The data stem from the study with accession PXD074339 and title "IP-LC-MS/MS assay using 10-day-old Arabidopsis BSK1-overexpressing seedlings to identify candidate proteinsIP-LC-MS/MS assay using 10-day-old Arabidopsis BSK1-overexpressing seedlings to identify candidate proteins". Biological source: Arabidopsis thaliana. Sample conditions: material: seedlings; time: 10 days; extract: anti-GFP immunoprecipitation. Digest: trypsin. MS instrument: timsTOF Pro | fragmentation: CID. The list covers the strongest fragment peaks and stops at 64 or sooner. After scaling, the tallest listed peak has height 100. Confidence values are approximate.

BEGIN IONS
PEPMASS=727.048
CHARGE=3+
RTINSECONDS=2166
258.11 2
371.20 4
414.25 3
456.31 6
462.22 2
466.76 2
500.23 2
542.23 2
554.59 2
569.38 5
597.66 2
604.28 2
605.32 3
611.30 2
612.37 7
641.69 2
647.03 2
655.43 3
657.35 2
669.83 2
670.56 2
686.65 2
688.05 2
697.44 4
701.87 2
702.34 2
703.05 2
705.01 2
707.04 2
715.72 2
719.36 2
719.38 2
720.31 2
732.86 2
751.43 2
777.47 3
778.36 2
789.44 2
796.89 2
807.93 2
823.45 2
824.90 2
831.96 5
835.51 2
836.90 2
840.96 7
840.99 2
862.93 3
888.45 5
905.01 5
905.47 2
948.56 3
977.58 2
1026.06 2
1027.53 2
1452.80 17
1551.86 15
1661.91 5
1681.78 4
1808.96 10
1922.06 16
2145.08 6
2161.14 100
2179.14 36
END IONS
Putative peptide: QEIEQVNDFKNHQLPLAR, strong, 90%
Mods: none
Calculated mass: 2178.1182 Da
Matched intensity: 39%
Cleavages seen: 10 of 17
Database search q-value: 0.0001
Stretches of unproven order: N7-D8, F9-K10, N11-H12, L14-R18
Ion assignments:
- b(2), 258.11
- b(3), 371.20
- b(4), 500.23
- y(5), 569.38
- y(10)++, 612.37
- y(6), 697.44
- b(12)-H2O++, 732.86
- b(13)-H2O++, 796.89
- y(14)-NH3++, 831.96
- y(8), 948.56
- y(17)++, 1026.06
- y(12), 1452.80
- y(13), 1551.86
- y(14)-H2O, 1661.91
- y(15), 1808.96
- y(16), 1922.06
- parent, 2179.14